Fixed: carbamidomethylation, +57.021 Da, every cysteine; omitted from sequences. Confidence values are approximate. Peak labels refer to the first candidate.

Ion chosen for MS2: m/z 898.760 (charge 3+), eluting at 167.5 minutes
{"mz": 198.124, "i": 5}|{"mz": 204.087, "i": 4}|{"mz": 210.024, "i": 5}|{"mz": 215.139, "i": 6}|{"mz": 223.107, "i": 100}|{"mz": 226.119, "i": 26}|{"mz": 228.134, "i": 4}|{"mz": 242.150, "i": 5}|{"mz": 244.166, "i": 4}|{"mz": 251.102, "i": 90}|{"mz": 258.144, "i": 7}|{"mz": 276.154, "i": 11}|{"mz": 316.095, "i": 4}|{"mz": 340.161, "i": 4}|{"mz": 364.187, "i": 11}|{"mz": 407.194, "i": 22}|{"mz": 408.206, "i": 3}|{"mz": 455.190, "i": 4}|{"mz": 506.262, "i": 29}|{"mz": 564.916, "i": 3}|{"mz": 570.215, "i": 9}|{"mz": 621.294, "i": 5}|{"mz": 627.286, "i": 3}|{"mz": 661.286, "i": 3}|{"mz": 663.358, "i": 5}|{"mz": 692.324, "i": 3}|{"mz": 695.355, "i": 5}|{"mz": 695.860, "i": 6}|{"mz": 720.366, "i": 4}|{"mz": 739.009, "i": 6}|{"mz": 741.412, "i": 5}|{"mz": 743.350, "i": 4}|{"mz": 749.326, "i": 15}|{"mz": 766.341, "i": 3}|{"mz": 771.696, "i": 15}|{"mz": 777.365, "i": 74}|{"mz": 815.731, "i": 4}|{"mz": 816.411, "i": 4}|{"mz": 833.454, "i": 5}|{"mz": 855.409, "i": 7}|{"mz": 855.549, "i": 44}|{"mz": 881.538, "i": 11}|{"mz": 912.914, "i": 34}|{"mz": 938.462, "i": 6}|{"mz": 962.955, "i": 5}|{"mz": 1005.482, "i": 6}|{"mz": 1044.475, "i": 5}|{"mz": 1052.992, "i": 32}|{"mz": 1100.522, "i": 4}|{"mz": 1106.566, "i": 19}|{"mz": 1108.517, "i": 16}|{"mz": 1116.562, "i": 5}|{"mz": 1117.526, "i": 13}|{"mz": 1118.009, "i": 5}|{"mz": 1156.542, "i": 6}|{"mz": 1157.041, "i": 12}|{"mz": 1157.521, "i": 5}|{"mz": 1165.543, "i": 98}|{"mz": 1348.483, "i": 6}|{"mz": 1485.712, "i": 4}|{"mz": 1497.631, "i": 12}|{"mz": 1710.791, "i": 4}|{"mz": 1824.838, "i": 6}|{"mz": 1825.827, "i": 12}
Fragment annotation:
276.154,y2
407.194,y3
506.262,y4
621.294,y5
720.366,y6
833.454,y7
1005.482,y9
695.355,y12^2
816.411,y14^2
938.462,y16^2
1052.992,y18^2
1165.543,y20^2
777.365,y20^3
251.102,b2
364.187,b3
258.144,y2-H2O
1044.475,y18-NH3^2
1108.517,y19-NH3^2
1156.542,y20-H2O^2
1157.041,y20-NH3^2
1157.521,b10-H2O
223.107,a2
198.124,internal PQ-CO
226.119,internal PQ
340.161,internal PQN
455.190,internal PQND
570.215,internal PQNDD
695.860,y12^2 M+1
Candidates:
#1 SYIPQNDDELELRDGDIVDVMEK via the M+1 peak (confidence 90%)
Formula: C114H181N29O44S; Calculated mass: 2692.2538 Da; Intensity explained: 67%

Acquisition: The sample was prepared from Homo sapiens. Recorded for this sample: material: saphenous vein tissue; clinical group: normal saphenous vein; extract: 4 M guanidine hydrochloride extract. Ion dissociation was performed by HCD.